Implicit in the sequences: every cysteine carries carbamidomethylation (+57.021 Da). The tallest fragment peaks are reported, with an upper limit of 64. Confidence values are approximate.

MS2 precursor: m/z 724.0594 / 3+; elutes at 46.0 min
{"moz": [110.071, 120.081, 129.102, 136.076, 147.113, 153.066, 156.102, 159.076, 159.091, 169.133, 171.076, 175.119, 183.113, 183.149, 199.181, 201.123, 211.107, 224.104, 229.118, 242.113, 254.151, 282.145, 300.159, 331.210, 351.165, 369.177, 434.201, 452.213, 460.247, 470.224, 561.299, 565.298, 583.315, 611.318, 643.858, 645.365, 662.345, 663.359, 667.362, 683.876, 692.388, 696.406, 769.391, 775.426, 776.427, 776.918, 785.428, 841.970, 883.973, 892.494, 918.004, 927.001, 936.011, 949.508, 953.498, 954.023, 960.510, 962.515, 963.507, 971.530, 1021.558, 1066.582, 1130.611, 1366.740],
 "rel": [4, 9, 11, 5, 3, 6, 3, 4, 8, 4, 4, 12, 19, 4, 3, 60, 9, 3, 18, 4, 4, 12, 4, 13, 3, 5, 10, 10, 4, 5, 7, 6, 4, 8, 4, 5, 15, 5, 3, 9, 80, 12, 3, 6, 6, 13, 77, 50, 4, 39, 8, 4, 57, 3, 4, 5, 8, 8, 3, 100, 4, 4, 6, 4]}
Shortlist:
1. EVASTLWPRGLGQLTTEGVR [confident]
Monoisotopic mass: 2169.1542 Da; Error: +1.0 ppm; Cleavages seen: 15 of 19; Residues whose order the peaks leave open: E1-V2, G10-L11, G12-Q13, G18-V19
Annotation:
159.076	int AS
159.091	imm W
175.119	y1
201.123	a2
211.107	b2-H2O
229.118	b2
282.145	b3-H2O
300.159	b3
331.210	y3
369.177	b4-H2O
460.247	y4
470.224	b5-H2O
561.299	y5
643.858	y12++
662.345	y6
683.876	y13-NH3++
692.388	y13++
769.391	b7-H2O
775.426	y7
776.427	y14-H2O++
776.918	y14-NH3++
785.428	y14++
841.970	y15++
883.973	y16-NH3++
892.494	y16++
927.001	y17-H2O++
936.011	y17++
960.510	y9
962.515	y18-H2O++
971.530	y18++
1130.611	y11
1366.740	y13-NH3

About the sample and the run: Conditions of this sample: run type: standard. Fragmentation was done with HCD. Origin: chemical peptide synthesis.